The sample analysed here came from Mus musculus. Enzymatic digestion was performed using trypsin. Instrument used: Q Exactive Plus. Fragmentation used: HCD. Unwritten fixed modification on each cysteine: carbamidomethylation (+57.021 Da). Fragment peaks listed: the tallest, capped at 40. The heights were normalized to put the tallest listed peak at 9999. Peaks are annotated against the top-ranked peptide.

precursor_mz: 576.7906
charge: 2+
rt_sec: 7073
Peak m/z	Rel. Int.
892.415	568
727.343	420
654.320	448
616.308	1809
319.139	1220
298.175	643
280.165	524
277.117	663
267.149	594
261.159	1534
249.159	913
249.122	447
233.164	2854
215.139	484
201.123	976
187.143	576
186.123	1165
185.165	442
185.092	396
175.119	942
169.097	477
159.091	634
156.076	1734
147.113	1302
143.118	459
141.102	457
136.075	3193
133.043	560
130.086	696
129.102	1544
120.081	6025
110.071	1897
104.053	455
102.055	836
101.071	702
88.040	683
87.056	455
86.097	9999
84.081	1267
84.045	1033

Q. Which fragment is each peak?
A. y1 at 156.076, y2 at 319.139, y5 at 616.308, y7 at 892.415, b2 at 261.159, y6-18 at 727.343, a2 at 233.164, internal-PS at 185.092, internal-SL at 201.123, internal-FE-28 at 249.122, internal-FE at 277.117, internal-PSL-18 at 280.165, internal-PSL at 298.175, imm. E-18 at 84.045, imm. L/I at 86.097, imm. E at 102.055, imm. H at 110.071, imm. F at 120.081, imm. Y at 136.075

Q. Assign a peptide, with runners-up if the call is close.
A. IFFEPSLYH
Confidence: 98%

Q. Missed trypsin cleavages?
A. Missed sites: 0.

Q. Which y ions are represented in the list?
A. y1, y2, y5 and y7.